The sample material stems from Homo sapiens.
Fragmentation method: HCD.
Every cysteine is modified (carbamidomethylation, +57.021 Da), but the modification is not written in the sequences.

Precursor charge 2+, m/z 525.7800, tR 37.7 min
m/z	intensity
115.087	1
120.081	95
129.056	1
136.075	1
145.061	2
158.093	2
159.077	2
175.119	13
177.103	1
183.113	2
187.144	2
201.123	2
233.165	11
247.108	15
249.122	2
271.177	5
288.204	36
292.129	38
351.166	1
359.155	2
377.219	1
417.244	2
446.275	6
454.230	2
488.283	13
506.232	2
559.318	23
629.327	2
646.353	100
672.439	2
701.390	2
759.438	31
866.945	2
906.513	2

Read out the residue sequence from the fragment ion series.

The precursor sits at m/z 525.7800 with charge 2+, so the neutral mass is 1049.545 Da.

y series from the C-terminal end, starting value H2O + H+ (19.018):
y1 175.119: +156.101 = R
y2 288.204: +113.085 = L/I
y3 417.244: +129.040 = E
y4 488.283: +71.039 = A
y5 559.318: +71.035 = A
y6 646.353: +87.035 = S
y7 759.438: +113.085 = L/I
y8 906.513: +147.075 = F
Remainder from the last y ion to MH+: 144.04 = perhaps G + S (order unknown)

b ladder, starting at 1.007 for a proton, read from the N-terminus:
b2 145.061: +144.054 = perhaps G + S (order unknown)
b3 292.129: +147.068 = F

Sequence with mass gaps: (144.054 Da)FLSAAELR. L stands for leucine or isoleucine, which have the same mass.

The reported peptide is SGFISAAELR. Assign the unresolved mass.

144.054 Da is SG, whose residues add up to 144.053.
The peptide's calculated mass is 1049.551 Da.

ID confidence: fairly confident
Fragment matches: 120.081 imm F | 145.061 b2 | 158.093 y1-NH3 | 159.077 internal SA | 175.119 y1 | 183.113 internal IS-H2O | 201.123 internal IS | 271.177 y2-NH3 | 288.204 y2 | 292.129 b3 | 359.155 internal SAAE | 417.244 y3 | 488.283 y4 | 559.318 y5 | 629.327 y6-NH3 | 646.353 y6 | 759.438 y7 | 906.513 y8